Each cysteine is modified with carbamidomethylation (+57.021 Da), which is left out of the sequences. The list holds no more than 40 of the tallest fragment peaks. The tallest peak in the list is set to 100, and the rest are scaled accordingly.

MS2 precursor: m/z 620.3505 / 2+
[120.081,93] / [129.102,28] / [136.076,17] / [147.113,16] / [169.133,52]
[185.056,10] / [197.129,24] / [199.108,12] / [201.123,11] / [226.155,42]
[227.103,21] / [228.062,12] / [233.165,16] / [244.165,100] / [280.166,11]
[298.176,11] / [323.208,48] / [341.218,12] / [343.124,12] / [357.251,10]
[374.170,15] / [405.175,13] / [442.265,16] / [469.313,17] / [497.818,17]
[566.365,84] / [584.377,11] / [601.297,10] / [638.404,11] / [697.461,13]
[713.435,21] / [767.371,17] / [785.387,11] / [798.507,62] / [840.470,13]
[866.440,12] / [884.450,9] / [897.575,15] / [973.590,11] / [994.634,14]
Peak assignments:
147.113 → y1
244.165 → y2
357.251 → y3
584.377 → y5
697.461 → y6
798.507 → y7
897.575 → y8
994.634 → y9
497.818 → y9^2+
343.124 → b3
129.102 → y1-H2O
226.155 → y2-H2O
228.062 → b2-H2O
280.166 → internal-PVT-H2O
298.176 → internal-PVT
341.218 → internal-LNL
442.265 → internal-TLNL
Best candidate: (+43.01)-SDPVTLNLLPK (85%); or anything else (15%)
Mods: carbamylation on the N-terminus
Calculated mass: 1238.6871 Da
Intensity explained: 42%
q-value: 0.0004
Neutral mass: 1238.686 Da
Residues whose order the peaks leave open: S1-D2, N7-L8

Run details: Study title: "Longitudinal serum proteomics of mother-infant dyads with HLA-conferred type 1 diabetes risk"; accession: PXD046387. In terms of species, the sample is from Homo sapiens. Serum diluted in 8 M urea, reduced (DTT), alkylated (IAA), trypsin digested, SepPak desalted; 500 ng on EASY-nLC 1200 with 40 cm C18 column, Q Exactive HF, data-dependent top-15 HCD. Recorded for this sample: material: serum; clinical group: HLA-conferred type 1 diabetes risk; time: time of delivery. Digest: trypsin. Note that the data were acquired on Q Exactive HF with HCD fragmentation.